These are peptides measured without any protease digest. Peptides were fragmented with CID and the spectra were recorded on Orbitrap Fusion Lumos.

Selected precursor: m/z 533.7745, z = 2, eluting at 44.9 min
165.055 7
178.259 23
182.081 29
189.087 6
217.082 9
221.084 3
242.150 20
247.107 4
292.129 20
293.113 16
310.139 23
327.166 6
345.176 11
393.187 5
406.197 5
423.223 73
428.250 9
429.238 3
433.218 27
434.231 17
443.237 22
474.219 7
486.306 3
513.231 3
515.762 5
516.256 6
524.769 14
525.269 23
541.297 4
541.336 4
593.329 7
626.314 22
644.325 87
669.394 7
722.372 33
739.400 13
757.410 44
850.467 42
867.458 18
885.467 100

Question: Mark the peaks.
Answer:
* 182.081 = y1 +Y
* 310.139 = y2 +Q
* 423.223 = y3 +L
* 593.329 = y5 +GI
* 722.372 = y6 +E
* 850.467 = y7 +K
* 217.082 = b2 +DT
* 345.176 = b3 +K
* 474.219 = b4 +E
* 644.325 = b6 +GI
* 757.410 = b7 +L
* 885.467 = b8 +Q
* 443.237 = b8++
* 292.129 = y2-H2O
* 293.113 = y2-NH3
* 406.197 = y3-NH3
* 327.166 = b3-H2O
* 513.231 = b5-H2O
* 626.314 = b6-H2O
* 739.400 = b7-H2O
* 867.458 = b8-H2O
* 434.231 = b8-H2O++
* 189.087 = a2
* 524.769 = prec-H2O++
* 242.150 = internal LQ
* 428.250 = internal KEGI

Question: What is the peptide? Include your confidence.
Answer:
1) DTKEGILQY (confidence 99%)

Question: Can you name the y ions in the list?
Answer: y1, y2, y3, y5, y6 and y7.

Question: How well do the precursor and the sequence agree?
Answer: Theory gives m/z 533.7744; the error is then +0.2 ppm.

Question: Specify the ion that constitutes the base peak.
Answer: m/z 885.467 is identified as b8, representing the first 8 residues (DTKEGILQ), charge 1+.

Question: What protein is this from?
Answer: Amyloid-beta precursor protein (APP, P05067), residues 64 to 72.